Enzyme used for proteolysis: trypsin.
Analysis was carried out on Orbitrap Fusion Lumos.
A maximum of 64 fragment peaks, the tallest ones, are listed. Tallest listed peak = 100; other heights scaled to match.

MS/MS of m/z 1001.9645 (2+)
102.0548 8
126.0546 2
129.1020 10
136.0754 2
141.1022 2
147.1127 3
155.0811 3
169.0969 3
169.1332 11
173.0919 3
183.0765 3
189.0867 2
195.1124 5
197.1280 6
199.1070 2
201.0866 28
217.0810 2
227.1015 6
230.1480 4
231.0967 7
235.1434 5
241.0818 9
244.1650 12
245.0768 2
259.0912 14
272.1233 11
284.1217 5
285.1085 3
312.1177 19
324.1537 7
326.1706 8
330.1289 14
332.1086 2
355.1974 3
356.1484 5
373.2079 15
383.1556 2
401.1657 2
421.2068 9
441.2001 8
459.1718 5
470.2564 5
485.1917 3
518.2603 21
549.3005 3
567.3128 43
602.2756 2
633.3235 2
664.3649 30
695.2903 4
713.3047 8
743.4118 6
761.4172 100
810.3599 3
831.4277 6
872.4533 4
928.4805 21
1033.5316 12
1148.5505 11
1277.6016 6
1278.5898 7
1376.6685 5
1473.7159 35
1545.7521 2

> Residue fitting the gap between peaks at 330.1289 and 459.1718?
Subtraction gives 129.0429, which matches the residue mass of glutamate (E) (129.0426).

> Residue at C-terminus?
K (lysine).

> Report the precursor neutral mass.
By the relation M = (m/z − 1.00728) × 2, M is 2001.914 Da.

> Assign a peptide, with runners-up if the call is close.
EEAEAPVEDGSQPPPPEPK
Estimated confidence: almost certain
Not ruled out: n/a

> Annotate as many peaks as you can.
| m/z | ion |
|---|---|
| 102.0548 | a1 |
| 129.1020 | y1-H2O |
| 141.1022 | internal-AP-CO |
| 147.1127 | y1 |
| 169.0969 | internal-AP |
| 169.1332 | internal-PV-CO |
| 173.0919 | internal-EA-CO |
| 183.0765 | internal-EA-H2O |
| 195.1124 | internal-PP |
| 197.1280 | internal-PV |
| 199.1070 | internal-PE-CO |
| 201.0866 | internal-EA |
| 217.0810 | internal-ED-CO |
| 227.1015 | internal-PE |
| 231.0967 | a2 |
| 241.0818 | b2-H2O |
| 244.1650 | y2 |
| 245.0768 | internal-ED |
| 259.0912 | b2 |
| 272.1233 | internal-AEA |
| 312.1177 | b3-H2O |
| 324.1537 | internal-PPE |
| 326.1706 | internal-PVE |
| 330.1289 | b3 |
| 355.1974 | y3-H2O |
| 373.2079 | y3 |
| 401.1657 | internal-EAEA |
| 421.2068 | internal-PPPE |
| 441.2001 | internal-PVED |
| 459.1718 | b4 |
| 470.2564 | y4 |
| 518.2603 | internal-PPPPE |
| 549.3005 | y5-H2O |
| 567.3128 | y5 |
| 664.3649 | y6 |
| 743.4118 | y7-H2O |
| 761.4172 | y7 |
| 872.4533 | y8-NH3 |
| 1033.5316 | y10 |
| 1148.5505 | y11 |
| 1277.6016 | y12 |
| 1376.6685 | y13 |
| 1473.7159 | y14 |

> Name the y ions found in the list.
y1, y2, y3, y4, y5, y6, y7, y10, y11, y12, y13 and y14.

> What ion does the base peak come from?
m/z 761.4172: y7, the last 7 residues (PPPPEPK), charge 1+.

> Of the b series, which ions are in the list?
b2, b3 and b4.

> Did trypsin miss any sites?
None were missed.